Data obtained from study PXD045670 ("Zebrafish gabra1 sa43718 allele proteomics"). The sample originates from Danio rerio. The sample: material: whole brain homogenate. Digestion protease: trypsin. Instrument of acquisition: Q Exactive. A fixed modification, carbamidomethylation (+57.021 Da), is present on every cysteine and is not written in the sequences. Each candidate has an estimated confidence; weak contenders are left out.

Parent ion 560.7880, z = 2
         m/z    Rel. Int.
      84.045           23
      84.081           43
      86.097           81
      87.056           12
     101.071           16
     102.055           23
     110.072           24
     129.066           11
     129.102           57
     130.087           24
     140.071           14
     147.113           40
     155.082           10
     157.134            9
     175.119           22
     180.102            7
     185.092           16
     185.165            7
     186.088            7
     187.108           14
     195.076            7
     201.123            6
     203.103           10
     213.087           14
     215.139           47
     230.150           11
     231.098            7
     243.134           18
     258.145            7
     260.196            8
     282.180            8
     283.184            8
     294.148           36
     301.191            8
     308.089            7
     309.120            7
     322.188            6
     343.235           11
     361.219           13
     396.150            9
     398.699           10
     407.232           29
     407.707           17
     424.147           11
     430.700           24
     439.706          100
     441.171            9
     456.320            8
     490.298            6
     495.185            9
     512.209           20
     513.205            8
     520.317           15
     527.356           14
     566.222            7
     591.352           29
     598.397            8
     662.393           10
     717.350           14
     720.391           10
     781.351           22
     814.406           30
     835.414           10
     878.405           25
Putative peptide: ETNNAAIIM(+15.99)K
Confidence in the match: secure, 99%
Could also be: none close
Mods: oxidation on M9
Chemical formula: C46H81N13O17S
Theoretical neutral mass: 1119.5594 Da
Precursor mass error: +1.8 ppm
Bond coverage: 7 of 9
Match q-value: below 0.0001
Protein: Glia maturation factor (gmfb, Q7ZUD3)
Taxon: Danio rerio
Precursor neutral mass: 1119.561 Da
Residues whose order the peaks leave open: E1-T2
Annotated peaks: {"86.097": "imm. L/I", "129.102": "y1-H2O+", "84.081": "imm. K-NH3", "147.113": "y1+", "294.148": "y2+", "591.352": "y5+", "407.232": "y3+", "130.087": "y1-NH3+", "84.045": "imm. E-H2O", "102.055": "a1+", "512.209": "b5-H2O+", "520.317": "y4+", "527.356": "y5-CH4SO+", "213.087": "b2-H2O+", "87.056": "imm. N", "230.150": "y2-CH4SO+", "343.235": "y3-CH4SO+", "203.103": "a2+", "662.393": "y6+", "441.171": "b4-H2O+", "456.320": "y4-CH4SO+", "598.397": "y6-CH4SO+", "231.098": "b2+"}